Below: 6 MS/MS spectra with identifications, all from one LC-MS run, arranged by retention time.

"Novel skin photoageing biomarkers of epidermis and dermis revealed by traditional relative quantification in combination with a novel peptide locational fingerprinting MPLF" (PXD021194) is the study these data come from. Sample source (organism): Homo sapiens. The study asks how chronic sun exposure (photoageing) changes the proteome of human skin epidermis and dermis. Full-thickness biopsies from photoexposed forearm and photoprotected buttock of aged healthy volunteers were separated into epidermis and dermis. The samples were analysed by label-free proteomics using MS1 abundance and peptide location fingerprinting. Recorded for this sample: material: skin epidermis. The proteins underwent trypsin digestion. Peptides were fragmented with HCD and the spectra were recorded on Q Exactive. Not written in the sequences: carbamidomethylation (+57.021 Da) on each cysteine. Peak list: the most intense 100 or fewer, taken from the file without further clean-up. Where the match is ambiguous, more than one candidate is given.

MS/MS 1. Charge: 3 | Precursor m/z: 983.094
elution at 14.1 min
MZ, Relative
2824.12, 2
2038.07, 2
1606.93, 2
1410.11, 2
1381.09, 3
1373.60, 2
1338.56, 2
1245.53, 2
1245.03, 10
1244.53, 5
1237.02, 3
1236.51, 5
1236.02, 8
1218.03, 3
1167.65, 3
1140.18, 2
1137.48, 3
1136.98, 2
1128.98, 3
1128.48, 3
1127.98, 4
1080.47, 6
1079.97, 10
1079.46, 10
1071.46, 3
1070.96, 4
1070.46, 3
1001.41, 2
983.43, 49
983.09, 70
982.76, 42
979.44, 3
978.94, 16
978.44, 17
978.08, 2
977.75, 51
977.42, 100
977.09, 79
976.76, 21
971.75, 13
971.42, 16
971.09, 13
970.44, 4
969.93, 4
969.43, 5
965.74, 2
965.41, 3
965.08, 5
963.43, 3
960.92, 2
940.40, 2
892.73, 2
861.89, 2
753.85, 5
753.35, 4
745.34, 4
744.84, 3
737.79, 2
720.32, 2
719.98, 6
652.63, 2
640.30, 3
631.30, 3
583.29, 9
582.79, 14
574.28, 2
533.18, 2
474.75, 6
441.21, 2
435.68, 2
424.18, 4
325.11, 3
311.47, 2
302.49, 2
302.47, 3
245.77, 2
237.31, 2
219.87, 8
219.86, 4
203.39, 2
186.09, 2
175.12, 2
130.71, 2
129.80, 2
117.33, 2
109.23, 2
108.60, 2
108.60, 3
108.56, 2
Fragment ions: 175.12 y1; 186.09 b2; 441.21 b5-H2O; 474.75 y8²⁺; 574.28 y10-NH3²⁺; 582.79 y10²⁺; 583.29 y10²⁺+i; 631.30 y11-H2O²⁺; 640.30 y11²⁺; 744.84 y13-NH3²⁺; 745.34 y13-NH3²⁺+i; 753.35 y13²⁺; 753.85 y13²⁺+i; 861.89 y15-NH3²⁺; 969.43 y17-H2O²⁺; 969.93 y17-H2O²⁺+i; 970.44 y17-H2O²⁺+2i; 976.76 parent-H2O³⁺; 977.09 parent-NH3³⁺; 977.42 parent-NH3³⁺+i; 977.75 parent-NH3³⁺+2i; 978.08 parent-NH3³⁺+3i; 978.44 y17²⁺; 978.94 y17²⁺+i; 979.44 y17²⁺+2i; 982.76 parent³⁺; 983.09 parent³⁺+i; 983.43 parent³⁺+2i; 1070.46 y19-H2O²⁺; 1070.96 y19-H2O²⁺+i; 1071.46 y19-H2O²⁺+2i; 1079.46 y19²⁺; 1079.97 y19²⁺+i; 1080.47 y19²⁺+2i; 1127.98 y20-H2O²⁺; 1128.48 y20-H2O²⁺+i; 1128.98 y20-H2O²⁺+2i; 1136.98 y20²⁺; 1137.48 y20²⁺+i; 1236.02 y22-NH3²⁺; 1236.51 y22-NH3²⁺+i; 1244.53 y22²⁺; 1245.03 y22²⁺+i; 1245.53 y22²⁺+2i; 1381.09 y25²⁺
Peptide: QGSSVSQDSDSEAYPEDSERRSESASR picked at isotope +1 90%
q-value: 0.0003
Precursor neutral mass: 2946.260 Da (M+1 peak)

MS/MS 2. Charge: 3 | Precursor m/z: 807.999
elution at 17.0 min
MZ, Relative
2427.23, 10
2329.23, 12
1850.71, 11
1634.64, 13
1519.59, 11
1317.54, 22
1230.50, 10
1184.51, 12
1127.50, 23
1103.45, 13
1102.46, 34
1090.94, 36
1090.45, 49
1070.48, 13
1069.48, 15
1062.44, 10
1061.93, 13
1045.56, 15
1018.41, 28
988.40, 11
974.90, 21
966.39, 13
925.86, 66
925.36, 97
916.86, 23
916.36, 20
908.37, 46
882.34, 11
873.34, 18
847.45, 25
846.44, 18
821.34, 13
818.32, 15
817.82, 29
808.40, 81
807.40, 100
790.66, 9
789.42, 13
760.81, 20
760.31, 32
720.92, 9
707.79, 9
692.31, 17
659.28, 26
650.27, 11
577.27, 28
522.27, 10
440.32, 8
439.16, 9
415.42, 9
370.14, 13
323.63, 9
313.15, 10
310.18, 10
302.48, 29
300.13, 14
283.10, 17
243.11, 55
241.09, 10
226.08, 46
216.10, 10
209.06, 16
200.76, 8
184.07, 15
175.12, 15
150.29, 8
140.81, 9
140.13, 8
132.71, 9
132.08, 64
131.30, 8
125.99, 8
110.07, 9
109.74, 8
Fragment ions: 110.07 immonium H; 216.10 int. SQ; 226.08 b2-NH3; 243.11 b2; 283.10 b3-NH3; 300.13 b3; 370.14 b4-NH3; 577.27 y4; 650.27 y11-H2O²⁺; 659.28 y11²⁺; 692.31 y5; 707.79 y12-H2O²⁺; 760.31 y13²⁺; 760.81 y13²⁺+i; 817.82 y14²⁺; 818.32 y14²⁺+i; 821.34 y6; 873.34 y15-NH3²⁺; 908.37 y7; 916.36 y16-H2O²⁺; 916.86 y16-H2O²⁺+i; 925.36 y16²⁺; 925.86 y16²⁺+i; 966.39 y17-NH3²⁺; 974.90 y17²⁺; 1018.41 y18²⁺; 1061.93 y19²⁺; 1062.44 y19²⁺+i; 1090.45 y20²⁺; 1090.94 y20²⁺+i; 1102.46 y9; 1103.45 y9+i; 1230.50 y10; 1317.54 y11; 1519.59 y13; 1634.64 y14
Peptide: NQGSSVSQDSDSQGHSEDSERW 99%
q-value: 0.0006
Precursor neutral mass: 2420.975 Da

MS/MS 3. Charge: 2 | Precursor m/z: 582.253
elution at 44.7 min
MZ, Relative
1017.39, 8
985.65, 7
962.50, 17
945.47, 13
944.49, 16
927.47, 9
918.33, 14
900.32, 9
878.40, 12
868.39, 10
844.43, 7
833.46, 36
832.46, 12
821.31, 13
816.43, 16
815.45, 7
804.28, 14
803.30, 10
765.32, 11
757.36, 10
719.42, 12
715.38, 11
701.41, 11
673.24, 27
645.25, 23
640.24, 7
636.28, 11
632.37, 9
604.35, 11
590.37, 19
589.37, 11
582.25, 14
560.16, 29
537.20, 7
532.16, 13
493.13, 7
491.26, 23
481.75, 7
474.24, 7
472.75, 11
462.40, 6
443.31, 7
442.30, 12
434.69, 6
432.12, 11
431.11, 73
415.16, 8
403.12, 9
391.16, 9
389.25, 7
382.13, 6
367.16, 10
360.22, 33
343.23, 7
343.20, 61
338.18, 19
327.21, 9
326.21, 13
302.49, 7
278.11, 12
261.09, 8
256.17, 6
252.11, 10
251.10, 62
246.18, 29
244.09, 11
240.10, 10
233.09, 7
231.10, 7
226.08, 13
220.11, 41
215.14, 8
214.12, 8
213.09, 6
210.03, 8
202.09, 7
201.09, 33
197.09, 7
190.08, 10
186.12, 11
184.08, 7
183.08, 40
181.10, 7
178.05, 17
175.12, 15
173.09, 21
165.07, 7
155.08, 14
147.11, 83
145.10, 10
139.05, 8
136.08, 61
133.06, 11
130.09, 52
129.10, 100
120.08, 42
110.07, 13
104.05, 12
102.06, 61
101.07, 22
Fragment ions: 101.07 immonium Q; 102.06 immonium E; 104.05 immonium M; 129.10 y1-H2O; 130.09 y1-NH3; 136.08 immonium Y; 147.11 y1; 246.18 y2; 343.20 y3-NH3; 360.22 y3; 403.12 a3; 431.11 b3; 432.12 b3+i; 474.24 y4-NH3; 491.26 y4; 532.16 a4; 560.16 b4; 582.25 parent²⁺; 604.35 y5; 645.25 a5; 673.24 b5; 715.38 y6-H2O; 804.28 b6; 844.43 y7-NH3; 900.32 b7-H2O; 918.33 b7; 1017.39 b8
Peptide: DYQELMNVK, carrying an aluminium ion in place of three protons (+23.958 Da) at an undetermined site 90%
Precursor neutral mass: 1162.491 Da

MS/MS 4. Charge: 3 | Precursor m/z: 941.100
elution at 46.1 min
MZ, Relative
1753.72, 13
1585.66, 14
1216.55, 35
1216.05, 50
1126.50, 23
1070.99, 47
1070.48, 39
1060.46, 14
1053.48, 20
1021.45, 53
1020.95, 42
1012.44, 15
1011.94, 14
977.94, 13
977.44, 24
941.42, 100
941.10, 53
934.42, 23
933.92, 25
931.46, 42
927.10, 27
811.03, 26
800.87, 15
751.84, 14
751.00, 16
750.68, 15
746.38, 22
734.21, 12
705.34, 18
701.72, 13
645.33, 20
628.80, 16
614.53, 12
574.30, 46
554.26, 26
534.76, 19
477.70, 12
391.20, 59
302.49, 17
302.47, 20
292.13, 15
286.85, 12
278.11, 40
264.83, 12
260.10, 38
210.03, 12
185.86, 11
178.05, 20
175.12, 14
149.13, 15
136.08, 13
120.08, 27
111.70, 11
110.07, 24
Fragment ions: 110.07 immonium H; 120.08 immonium F; 136.08 immonium Y; 175.12 y1; 260.10 b2-H2O; 278.11 b2; 292.13 int. YQ; 391.20 b3; 534.76 y11²⁺; 554.26 b4; 574.30 y6; 628.80 y13²⁺; 645.33 y7; 746.38 y8; 800.87 y16²⁺; 811.03 y23³⁺; 931.46 y10; 933.92 y18²⁺; 934.42 y18²⁺+i; 941.10 parent³⁺; 941.42 parent³⁺+i; 977.44 y19²⁺; 977.94 y19²⁺+i; 1011.94 y20-H2O²⁺; 1012.44 y20-H2O²⁺+i; 1020.95 y20²⁺; 1021.45 y20²⁺+i; 1070.48 y21²⁺; 1070.99 y21²⁺+i; 1216.05 y23²⁺; 1216.55 y23²⁺+i
Peptide: (carb)-SFLYQVSSHEQSESTHGQTAPSTGGR 90%
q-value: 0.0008
Precursor neutral mass: 2820.278 Da

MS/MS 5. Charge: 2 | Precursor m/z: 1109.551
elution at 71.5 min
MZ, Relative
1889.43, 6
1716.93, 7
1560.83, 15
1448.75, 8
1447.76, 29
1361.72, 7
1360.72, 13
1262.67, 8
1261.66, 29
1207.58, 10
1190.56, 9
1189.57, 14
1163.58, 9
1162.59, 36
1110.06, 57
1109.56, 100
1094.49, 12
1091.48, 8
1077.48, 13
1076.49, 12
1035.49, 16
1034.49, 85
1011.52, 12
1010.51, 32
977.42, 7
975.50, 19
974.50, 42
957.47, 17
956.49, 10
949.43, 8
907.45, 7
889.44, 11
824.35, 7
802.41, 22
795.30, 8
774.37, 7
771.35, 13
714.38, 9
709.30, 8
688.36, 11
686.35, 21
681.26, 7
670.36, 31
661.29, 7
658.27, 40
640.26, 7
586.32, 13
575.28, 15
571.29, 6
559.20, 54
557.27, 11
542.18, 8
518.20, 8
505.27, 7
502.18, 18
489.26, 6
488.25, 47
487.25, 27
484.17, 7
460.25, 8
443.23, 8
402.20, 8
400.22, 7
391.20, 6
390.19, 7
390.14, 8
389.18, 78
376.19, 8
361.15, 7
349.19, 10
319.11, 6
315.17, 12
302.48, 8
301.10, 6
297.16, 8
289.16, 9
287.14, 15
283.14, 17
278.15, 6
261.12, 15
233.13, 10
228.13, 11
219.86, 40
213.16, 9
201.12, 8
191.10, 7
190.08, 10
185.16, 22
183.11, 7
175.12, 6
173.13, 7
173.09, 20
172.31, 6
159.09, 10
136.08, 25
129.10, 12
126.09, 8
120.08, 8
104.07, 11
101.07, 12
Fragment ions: 136.08 immonium Y; 175.12 y1; 289.16 y2; 391.20 int. LNY; 484.17 b4-H2O; 488.25 int. PLNY; 489.26 int. PLNY+i; 502.18 b4; 542.18 b5-NH3; 559.20 b5; 640.26 b6-H2O; 658.27 b6; 771.35 b7; 824.35 y6; 1034.49 y8; 1035.49 y8+i; 1109.56 parent²⁺; 1110.06 parent²⁺+i; 1162.59 y9; 1163.58 y9+i; 1261.66 y10; 1262.67 y10+i; 1360.72 y11; 1361.72 y11+i; 1447.76 y12; 1448.75 y12+i; 1560.83 y13; 1716.93 y15
Peptide: (fo)-ETNEGVLSVVKPLNYEENR 85%
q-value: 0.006
Precursor neutral mass: 2217.087 Da

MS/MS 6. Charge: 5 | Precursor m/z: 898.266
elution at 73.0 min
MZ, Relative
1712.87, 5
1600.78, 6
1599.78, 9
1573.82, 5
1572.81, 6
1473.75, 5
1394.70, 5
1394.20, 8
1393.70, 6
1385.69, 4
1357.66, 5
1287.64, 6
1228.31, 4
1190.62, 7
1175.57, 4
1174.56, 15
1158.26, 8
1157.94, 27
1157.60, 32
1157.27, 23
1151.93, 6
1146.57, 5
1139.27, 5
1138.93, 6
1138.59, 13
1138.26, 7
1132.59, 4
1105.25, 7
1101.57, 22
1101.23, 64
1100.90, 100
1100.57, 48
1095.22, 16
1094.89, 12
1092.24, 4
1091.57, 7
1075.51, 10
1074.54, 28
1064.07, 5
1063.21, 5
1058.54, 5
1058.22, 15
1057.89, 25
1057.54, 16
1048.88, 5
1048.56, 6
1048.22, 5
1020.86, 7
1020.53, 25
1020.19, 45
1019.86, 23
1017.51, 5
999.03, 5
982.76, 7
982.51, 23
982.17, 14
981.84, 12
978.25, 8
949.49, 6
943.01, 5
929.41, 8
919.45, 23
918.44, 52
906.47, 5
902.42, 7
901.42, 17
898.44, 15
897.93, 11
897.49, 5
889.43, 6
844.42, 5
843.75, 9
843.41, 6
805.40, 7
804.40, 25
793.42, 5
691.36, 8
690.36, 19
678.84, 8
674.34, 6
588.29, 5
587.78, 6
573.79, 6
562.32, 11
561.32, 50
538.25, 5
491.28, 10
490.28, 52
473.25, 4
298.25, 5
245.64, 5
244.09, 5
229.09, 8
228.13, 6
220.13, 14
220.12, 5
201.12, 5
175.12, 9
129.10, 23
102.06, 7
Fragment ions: 102.06 immonium E; 175.12 y1; 201.12 b2; 228.13 int. LN; 229.09 int. NN; 244.09 int. NE; 245.64 y4²⁺; 473.25 y4-NH3; 490.28 y4; 491.28 y4+i; 538.25 b10²⁺; 561.32 y5; 562.32 y5+i; 587.78 b11²⁺; 588.29 b11²⁺+i; 674.34 b6; 678.84 b13-H2O²⁺; 690.36 y6; 691.36 y6+i; 804.40 y7; 805.40 y7+i; 889.43 b8; 901.42 y8-NH3; 902.42 y8-NH3+i; 918.44 y8; 919.45 y8+i; 981.84 b26³⁺; 982.17 b26³⁺+i; 982.51 b26³⁺+2i; 1017.51 y9; 1019.86 b27³⁺; 1020.19 b27³⁺+i; 1020.53 b27³⁺+2i; 1020.86 b27³⁺+3i; 1057.54 b28³⁺; 1074.54 y10; 1100.57 b29³⁺; 1100.90 b29³⁺+i; 1101.23 b29³⁺+2i; 1101.57 b29³⁺+3i; 1138.26 b30³⁺; 1138.59 b30³⁺+i; 1138.93 b30³⁺+2i; 1139.27 b30³⁺+3i; 1146.57 a11; 1157.27 b31³⁺; 1157.60 b31³⁺+i; 1157.94 b31³⁺+2i; 1158.26 b31³⁺+3i; 1174.56 b11; 1175.57 b11+i; 1228.31 b33³⁺; 1287.64 b12; 1357.66 b13-NH3; 1393.70 y24²⁺; 1394.20 y24²⁺+i; 1394.70 y24²⁺+2i; 1473.75 b14; 1572.81 b15; 1573.82 b15+i
Peptide: ISTDKETNEGVLSVVKPLNYEENRQVNLEIGVNNEAPFAR picked at isotope +1 98%
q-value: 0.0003
Precursor neutral mass: 4486.294 Da (M+1 peak)